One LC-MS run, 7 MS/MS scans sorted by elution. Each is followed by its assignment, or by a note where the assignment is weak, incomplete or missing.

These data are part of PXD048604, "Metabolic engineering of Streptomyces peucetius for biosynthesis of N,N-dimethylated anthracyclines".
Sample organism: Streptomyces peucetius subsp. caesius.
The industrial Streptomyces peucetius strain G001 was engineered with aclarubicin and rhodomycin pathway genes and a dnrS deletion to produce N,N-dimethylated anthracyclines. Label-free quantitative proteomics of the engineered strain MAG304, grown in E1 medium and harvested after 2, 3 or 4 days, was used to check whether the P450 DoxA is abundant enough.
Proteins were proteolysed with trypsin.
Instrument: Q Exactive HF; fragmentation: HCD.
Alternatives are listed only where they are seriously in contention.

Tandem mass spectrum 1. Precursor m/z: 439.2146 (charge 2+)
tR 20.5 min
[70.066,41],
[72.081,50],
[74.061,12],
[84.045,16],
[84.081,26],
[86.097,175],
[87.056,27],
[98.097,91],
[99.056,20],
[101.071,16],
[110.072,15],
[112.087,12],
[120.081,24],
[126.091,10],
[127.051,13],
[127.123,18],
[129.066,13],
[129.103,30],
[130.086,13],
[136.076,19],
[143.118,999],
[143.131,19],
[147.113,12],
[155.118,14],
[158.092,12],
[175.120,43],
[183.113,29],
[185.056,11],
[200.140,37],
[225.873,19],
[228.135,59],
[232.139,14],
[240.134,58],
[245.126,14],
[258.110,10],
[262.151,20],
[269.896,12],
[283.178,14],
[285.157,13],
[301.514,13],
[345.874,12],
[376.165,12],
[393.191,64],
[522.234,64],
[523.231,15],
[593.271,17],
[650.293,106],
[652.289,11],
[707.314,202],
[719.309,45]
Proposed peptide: [Carbamidomethyl]-LGGAEMSR [90%]
Peaks accounted for:
84.045 imm E-H2O
86.097 imm L/I
101.071 GA-CO internal
112.087 imm R-NH3
129.066 GA internal
143.118 a1
158.092 y1-NH3
175.120 y1
200.140 a2
228.135 b2
245.126 y2-NH3
258.110 GAE internal
262.151 y2
285.157 b3
376.165 y3-NH3
393.191 y3
522.234 y4
593.271 y5
650.293 y6
707.314 y7

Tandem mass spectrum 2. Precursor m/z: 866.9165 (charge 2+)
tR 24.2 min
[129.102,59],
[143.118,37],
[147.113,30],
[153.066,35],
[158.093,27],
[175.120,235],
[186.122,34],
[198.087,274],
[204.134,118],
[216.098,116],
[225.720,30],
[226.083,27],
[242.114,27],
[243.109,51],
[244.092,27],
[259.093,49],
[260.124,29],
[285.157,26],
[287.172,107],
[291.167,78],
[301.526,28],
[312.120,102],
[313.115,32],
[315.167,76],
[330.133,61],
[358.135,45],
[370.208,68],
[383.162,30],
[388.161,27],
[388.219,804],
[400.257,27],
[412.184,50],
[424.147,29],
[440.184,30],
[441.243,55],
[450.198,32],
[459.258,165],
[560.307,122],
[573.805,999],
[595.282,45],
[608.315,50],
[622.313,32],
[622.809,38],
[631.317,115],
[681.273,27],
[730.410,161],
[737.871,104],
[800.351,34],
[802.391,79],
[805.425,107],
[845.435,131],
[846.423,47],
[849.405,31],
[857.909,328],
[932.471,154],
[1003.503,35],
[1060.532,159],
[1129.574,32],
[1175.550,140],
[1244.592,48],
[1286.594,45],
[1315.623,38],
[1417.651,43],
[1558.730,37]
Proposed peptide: GSAVNQDGASN[Deamidated]GLTAPSGK isolated at M+1 [90%]
Peaks accounted for:
129.102 y1-H2O
147.113 y1
186.122 y2-H2O
198.087 b3-H2O
204.134 y2
216.098 b3
242.114 PSG internal
243.109 NQ internal
244.092 QD internal
285.157 AVN internal
287.172 a4
291.167 y3
315.167 b4
358.135 NQD internal
370.208 y4-H2O
388.219 y4
412.184 b5-NH3
441.243 y5-H2O
459.258 y5
560.307 y6
730.410 y8
800.351 b9
845.435 y9
857.909 p-NH3 2+
932.471 y10
1003.503 y11
1060.532 y12
1175.550 y13
1286.594 y14-NH3
1417.651 y15

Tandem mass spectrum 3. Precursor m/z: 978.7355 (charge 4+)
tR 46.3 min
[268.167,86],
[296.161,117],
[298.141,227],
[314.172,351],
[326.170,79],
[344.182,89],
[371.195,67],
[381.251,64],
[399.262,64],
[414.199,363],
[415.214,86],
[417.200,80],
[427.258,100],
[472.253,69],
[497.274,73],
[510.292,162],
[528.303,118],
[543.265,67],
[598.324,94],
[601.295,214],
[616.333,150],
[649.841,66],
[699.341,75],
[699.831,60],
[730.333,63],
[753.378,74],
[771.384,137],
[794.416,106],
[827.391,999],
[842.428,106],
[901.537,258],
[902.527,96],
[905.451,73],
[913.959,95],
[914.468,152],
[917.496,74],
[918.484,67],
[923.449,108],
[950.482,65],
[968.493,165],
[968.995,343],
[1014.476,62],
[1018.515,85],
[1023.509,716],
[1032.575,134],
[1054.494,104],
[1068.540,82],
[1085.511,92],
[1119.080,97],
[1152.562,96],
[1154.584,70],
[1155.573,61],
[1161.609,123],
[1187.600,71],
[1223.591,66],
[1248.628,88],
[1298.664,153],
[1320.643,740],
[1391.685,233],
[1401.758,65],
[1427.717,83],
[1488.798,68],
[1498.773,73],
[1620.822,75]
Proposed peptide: ELALTN[Deamidated]GAANGAASTASTATTVTDVTKAPAEPVPEERPEA isolated at M+2 [90%]
Peaks accounted for:
296.161 b3-H2O
298.141 y3-H2O
314.172 b3
326.170 EPV internal
399.262 a4
414.199 y7 2+
417.200 TVTD internal
427.258 b4
472.253 y4
510.292 b5-H2O
528.303 b5
601.295 y5
730.333 y6
753.378 b8-H2O
771.384 b8
827.391 y7
842.428 b9
968.493 y18 2+
968.995 y18 2+ iso1
1023.509 y9
1068.540 y20 2+
1119.080 y21 2+
1152.562 y10
1154.584 y22 2+
1155.573 b13
1223.591 y11
1248.628 y24 2+
1320.643 y12
1391.685 y13
1620.822 y15

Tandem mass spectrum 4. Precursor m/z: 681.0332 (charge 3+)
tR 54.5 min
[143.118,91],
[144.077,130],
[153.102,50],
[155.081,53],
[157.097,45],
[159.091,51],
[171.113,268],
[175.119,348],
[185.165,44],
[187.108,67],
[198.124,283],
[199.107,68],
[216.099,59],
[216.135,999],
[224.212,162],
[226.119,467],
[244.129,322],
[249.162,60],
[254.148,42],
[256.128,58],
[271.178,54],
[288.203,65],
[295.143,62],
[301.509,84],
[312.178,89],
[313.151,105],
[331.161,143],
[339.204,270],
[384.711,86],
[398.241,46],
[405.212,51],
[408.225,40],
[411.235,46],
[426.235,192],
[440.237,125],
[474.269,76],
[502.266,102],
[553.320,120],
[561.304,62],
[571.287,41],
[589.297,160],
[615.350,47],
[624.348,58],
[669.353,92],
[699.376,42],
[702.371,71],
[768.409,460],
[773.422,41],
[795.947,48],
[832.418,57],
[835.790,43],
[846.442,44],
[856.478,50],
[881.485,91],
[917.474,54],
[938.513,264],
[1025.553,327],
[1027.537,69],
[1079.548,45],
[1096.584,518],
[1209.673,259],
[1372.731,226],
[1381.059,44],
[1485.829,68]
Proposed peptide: [Carbamidomethyl]-SVSPQLYIASGISGAIQHR [75%]
Peaks accounted for:
143.118 GI-CO internal
171.113 GI internal
175.119 y1
187.108 VS internal
216.099 ASG internal
216.135 a2
226.119 b2-H2O
244.129 b2
312.178 y2
313.151 b3-H2O
331.161 b3
339.204 PQL internal
384.711 y7 2+
405.212 QLY internal
426.235 SPQL internal
440.237 y3
502.266 PQLY internal
553.320 y4
615.350 PQLYI internal
624.348 y5
669.353 b6
768.409 y7
832.418 b7
881.485 y8
938.513 y9
1025.553 y10
1079.548 y11-NH3
1096.584 y11
1209.673 y12
1372.731 y13
1485.829 y14

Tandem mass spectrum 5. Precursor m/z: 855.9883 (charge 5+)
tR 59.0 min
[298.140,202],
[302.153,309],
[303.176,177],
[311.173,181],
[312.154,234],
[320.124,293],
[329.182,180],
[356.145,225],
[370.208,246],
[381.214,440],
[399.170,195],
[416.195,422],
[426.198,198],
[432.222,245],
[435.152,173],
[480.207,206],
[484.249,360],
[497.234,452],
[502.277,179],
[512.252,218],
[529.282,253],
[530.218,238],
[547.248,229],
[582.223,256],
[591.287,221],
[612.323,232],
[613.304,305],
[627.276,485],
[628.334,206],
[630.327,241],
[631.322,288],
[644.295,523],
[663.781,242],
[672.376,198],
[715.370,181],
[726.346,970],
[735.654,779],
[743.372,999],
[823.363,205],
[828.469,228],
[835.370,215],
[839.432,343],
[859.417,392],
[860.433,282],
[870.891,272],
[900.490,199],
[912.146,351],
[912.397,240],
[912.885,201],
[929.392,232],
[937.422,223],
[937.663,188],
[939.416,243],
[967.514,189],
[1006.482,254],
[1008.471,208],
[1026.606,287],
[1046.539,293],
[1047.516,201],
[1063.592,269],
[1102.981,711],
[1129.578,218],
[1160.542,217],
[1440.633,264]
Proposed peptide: MGINLTPEEKFEVFGDFDPDDHAEETEQRWGGTDAYK isolated at M+2 [90%]
Peaks accounted for:
302.153 b3
311.173 NLT-H2O internal
320.124 FGD internal
329.182 NLT internal
356.145 PEE internal
381.214 y3
399.170 b4-NH3
416.195 b4
435.152 GDFD internal
512.252 b5-NH3
529.282 b5
591.287 y10 2+
612.323 b6-H2O
613.304 b6-NH3
630.327 b6
735.654 y19 3+
835.370 y14 2+
870.891 y15 2+
929.392 y24 3+
939.416 y16 2+
1102.981 y19 2+

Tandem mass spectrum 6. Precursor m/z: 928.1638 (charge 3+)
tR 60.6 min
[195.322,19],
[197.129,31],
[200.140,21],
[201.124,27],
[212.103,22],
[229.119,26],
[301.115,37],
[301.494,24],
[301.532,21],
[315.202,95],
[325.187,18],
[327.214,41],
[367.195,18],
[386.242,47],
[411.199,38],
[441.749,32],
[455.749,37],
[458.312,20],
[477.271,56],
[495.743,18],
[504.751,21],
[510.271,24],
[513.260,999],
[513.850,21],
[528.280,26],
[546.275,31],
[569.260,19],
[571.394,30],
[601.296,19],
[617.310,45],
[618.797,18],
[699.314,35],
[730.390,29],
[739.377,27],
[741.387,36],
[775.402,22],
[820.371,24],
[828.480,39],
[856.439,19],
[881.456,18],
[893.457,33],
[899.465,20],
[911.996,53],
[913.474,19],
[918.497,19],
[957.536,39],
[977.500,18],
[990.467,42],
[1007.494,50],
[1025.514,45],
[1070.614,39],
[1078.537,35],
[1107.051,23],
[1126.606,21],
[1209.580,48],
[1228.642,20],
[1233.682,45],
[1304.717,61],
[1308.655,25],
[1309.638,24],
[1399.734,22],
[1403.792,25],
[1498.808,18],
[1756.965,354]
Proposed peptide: GIRPGRGSEDPAGQVAYLEQEIAVLR isolated at M+1 [90%]
Peaks accounted for:
327.214 b3
455.749 b9 2+
458.312 y4
504.751 b10-NH3 2+
513.260 b10 2+
571.394 y5
617.310 b13-NH3 2+
739.377 b15 2+
828.480 y7
856.439 b17 2+
893.457 b9-NH3
957.536 y8
977.500 b19 2+
1007.494 b10-H2O
1025.514 b10
1070.614 y9
1233.682 y10
1304.717 y11
1403.792 y12
1756.965 y16

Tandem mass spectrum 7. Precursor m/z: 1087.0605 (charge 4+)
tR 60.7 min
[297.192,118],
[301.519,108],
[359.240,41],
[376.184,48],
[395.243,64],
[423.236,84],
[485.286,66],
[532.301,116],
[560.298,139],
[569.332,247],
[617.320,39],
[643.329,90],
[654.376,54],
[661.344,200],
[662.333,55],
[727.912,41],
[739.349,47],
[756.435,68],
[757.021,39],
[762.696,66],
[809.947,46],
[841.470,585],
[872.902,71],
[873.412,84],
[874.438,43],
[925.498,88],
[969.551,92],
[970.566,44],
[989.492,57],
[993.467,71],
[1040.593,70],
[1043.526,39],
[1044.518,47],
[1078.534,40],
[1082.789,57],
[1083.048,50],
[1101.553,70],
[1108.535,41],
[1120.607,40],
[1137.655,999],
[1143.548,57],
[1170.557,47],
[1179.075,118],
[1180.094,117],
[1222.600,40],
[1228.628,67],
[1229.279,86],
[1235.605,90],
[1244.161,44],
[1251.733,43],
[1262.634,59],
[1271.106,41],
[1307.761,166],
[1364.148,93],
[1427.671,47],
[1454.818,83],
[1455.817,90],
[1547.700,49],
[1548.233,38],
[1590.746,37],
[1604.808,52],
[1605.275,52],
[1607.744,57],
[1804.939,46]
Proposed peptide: LATHHTPDAVFTNSDHLQTQAALAADYFGLPAKPWQAALR isolated at M+1 [99%]
Peaks accounted for:
297.192 PAK internal
359.240 y3
395.243 a4
423.236 b4
485.286 y8 2+
532.301 a5
560.298 b5
569.332 y10 2+
643.329 b6-H2O
654.376 y12 2+
661.344 b6
727.912 y13 2+
762.696 b21 3+
841.470 y7
872.902 b16 2+
873.412 b8
969.551 y8
993.467 b18 2+
1040.593 y9
1043.526 b10
1120.607 y10-NH3
1137.655 y10
1143.548 b21 2+
1170.557 b22-NH3 2+
1179.075 b22 2+
1228.628 y34 3+
1235.605 b23 2+
1244.161 y23 2+
1262.634 b24-NH3 2+
1271.106 b24 2+
1307.761 y12
1364.148 b26 2+
1454.818 y13
1455.817 y13 iso1
1590.746 b15-NH3
1607.744 b15